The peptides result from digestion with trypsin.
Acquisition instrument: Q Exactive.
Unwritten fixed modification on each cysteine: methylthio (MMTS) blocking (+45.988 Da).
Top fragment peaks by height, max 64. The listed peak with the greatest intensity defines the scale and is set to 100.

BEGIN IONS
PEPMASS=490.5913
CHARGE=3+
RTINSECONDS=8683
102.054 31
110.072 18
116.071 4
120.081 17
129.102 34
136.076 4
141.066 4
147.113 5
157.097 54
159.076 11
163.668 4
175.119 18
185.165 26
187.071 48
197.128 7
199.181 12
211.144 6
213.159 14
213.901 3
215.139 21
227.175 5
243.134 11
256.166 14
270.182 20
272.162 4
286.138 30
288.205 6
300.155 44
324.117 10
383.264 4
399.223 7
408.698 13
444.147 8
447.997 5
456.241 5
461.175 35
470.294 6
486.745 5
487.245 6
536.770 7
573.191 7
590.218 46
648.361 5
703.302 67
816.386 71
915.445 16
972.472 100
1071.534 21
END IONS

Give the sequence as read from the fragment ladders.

The 3+ precursor ion, m/z 490.5913, has neutral mass 1468.752 Da.

y ladder, read from the C-terminal end, beginning with water plus a proton (19.018):
y1 175.119: +156.101 = R
y2 324.117: +148.998 = C(+45.99)
y3 461.175: +137.058 = H
y4 590.218: +129.043 = E
y5 703.302: +113.084 = L/I
y6 816.386: +113.084 = L/I
y7 915.445: +99.059 = V
y8 972.472: +57.027 = G
y9 1071.534: +99.062 = V
MH+ exceeds the last y ion by 398.23, corresponding to residues not identified by this step

b ions in order from the N-terminus, measured from a proton (1.007):
b 157.097: +156.090 = a gap consistent with R, or G + V
b 286.138: +129.041 = E
b 399.223: +113.085 = L/I

Putting the steps together: {156.090}ELVGVLLEHCR. This is not a full sequence. I and L are not distinguished.

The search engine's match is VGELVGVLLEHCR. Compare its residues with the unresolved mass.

156.090 Da is VG, whose residues add up to 156.090.
Peptide mass: 1468.753 Da (calculated).

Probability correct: 0.99
Ions assigned: 175.12 y1; 324.12 y2; 461.18 y3; 590.22 y4; 703.30 y5; 816.39 y6; 408.70 y6 2+; 915.45 y7; 972.47 y8; 486.75 y8 2+; 1071.53 y9; 157.10 b2; 286.14 b3; 399.22 b4; 444.15 y3-NH3; 573.19 y4-NH3; 129.10 a2; 159.08 internal-GE-CO; 185.17 internal-LV-CO; 187.07 internal-GE; 199.18 internal-LL-CO; 213.16 internal-LV; 215.14 internal-EL-CO; 227.18 internal-LL; 243.13 internal-EL; 256.17 internal-VGV; 270.18 internal-LVG; 300.16 internal-GEL; 383.26 internal-GVLL; 102.05 imm. E; 110.07 imm. H